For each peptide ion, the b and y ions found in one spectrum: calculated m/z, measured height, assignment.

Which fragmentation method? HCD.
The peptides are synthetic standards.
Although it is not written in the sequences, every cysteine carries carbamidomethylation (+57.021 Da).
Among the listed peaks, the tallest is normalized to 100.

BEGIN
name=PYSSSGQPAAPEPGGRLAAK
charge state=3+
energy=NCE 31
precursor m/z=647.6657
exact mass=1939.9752
m/z  интенсивность  отнесение
147.113  10  y1
218.150  3  y2
261.123  25  b2
348.155  14  b3
385.238  59  y8²⁺
435.187  4  b4
449.759  4  y9²⁺
498.285  57  y10²⁺
522.219  4  b5
533.804  20  y11²⁺
617.849  41  y13²⁺
672.415  3  y7
707.299  60  b7
710.389  4  y15²⁺
753.905  5  y16²⁺
769.468  93  y8
797.421  9  y17²⁺
840.937  47  y18²⁺
875.389  16  b9
898.510  5  y9
922.469  21  y19²⁺
946.427  20  b10
995.563  100  y10
1066.600  19  y11
1137.637  4  y12
1234.690  17  y13
END

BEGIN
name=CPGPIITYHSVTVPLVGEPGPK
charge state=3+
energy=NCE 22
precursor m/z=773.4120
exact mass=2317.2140
m/z  интенсивность  отнесение
147.113  3  y1
258.091  5  b2
315.112  4  b3
398.240  6  y4
447.258  35  y9²⁺
520.255  15  b9²⁺
563.771  16  b10²⁺
584.304  6  y6
613.305  17  b11²⁺
638.333  4  b6
663.829  31  b12²⁺
683.372  4  y7
713.363  54  b13²⁺
867.966  11  b16²⁺
893.509  100  y9
896.477  5  b17²⁺
992.578  5  y10
1002.562  14  y19²⁺
1031.073  14  y20²⁺
1093.625  15  y11
1425.719  5  b13
END

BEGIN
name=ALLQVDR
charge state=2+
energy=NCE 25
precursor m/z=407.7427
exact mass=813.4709
m/z  интенсивность  отнесение
175.119  11  y1
185.128  46  b2
259.140  3  y4²⁺
290.146  6  y2
298.213  7  b3
315.682  28  y5²⁺
372.224  3  y6²⁺
389.214  38  y3
426.271  1  b4
517.273  66  y4
525.340  1  b5
630.357  100  y5
743.441  2  y6
END

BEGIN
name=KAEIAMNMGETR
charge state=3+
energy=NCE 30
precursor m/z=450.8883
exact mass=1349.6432
m/z  интенсивность  отнесение
175.119  15  y1
200.139  4  b2
276.167  24  y2
297.139  1  y5²⁺
329.182  4  b3
405.209  15  y3
442.266  13  b4
462.231  100  y4
513.303  34  b5
593.271  26  y5
644.344  20  b6
707.314  20  y6
758.387  15  b7
838.355  1  y7
END

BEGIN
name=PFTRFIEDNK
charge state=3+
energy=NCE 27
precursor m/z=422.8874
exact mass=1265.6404
m/z  интенсивность  отнесение
147.113  14  y1
245.128  11  b2
251.642  3  b4²⁺
261.156  56  y2
325.176  6  b5²⁺
346.176  1  b3
376.183  5  y3
381.719  5  b6²⁺
446.240  7  b7²⁺
461.243  1  y7²⁺
502.277  3  b4
503.753  31  b8²⁺
505.225  7  y4
511.767  41  y8²⁺
560.775  2  b9²⁺
585.301  100  y9²⁺
618.309  2  y5
649.346  5  b5
765.378  2  y6
891.472  4  b7
1006.499  6  b8
END

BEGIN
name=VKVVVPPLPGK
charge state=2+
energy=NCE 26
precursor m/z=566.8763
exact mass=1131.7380
m/z  интенсивность  отнесение
147.113  1  y1
204.134  1  y2
228.171  44  b2
256.166  13  y5²⁺
301.187  24  y3
304.692  1  y6²⁺
327.239  23  b3
354.226  1  y7²⁺
414.271  1  y4
426.307  18  b4
453.295  1  y9²⁺
511.324  3  y5
517.342  17  y10²⁺
525.376  32  b5
608.377  100  y6
622.429  1  b6
707.445  28  y7
806.513  42  y8
832.565  14  b8
905.582  76  y9
1033.677  1  y10
END

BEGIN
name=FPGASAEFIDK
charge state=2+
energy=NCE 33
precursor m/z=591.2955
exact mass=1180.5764
m/z  интенсивность  отнесение
147.113  24  y1
245.128  12  b2
262.140  15  y2
302.150  7  b3
373.187  4  b4
375.224  6  y3
460.219  2  b5
517.761  100  y10²⁺
522.292  9  y4
531.256  2  b6
651.335  4  y5
660.299  6  b7
722.372  7  y6
807.367  3  b8
809.404  14  y7
880.441  9  y8
920.451  2  b9
937.463  45  y9
1034.515  8  y10
END

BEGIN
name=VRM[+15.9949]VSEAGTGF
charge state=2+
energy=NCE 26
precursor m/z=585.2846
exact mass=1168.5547
m/z  интенсивность  отнесение
166.086  46  y1
223.108  100  y2
256.177  3  b2
324.155  23  y3
359.681  1  b6²⁺
381.177  14  y4
395.200  6  b7²⁺
403.212  3  b3
423.711  14  b8²⁺
452.214  15  y5
474.234  25  b9²⁺
502.281  20  b4
502.745  18  b10²⁺
581.257  4  y6
589.313  13  b5
668.289  6  y7
718.355  41  b6
789.392  58  b7
846.414  52  b8
914.392  1  y9
947.461  91  b9
1004.483  43  b10
1070.494  1  y10
END

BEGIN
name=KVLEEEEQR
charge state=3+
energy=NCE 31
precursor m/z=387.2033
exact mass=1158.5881
m/z  интенсивность  отнесение
175.119  100  y1
228.171  5  b2
303.178  80  y2
341.255  23  b3
432.220  65  y3
470.297  15  b4
561.263  29  y4
599.340  6  b5
END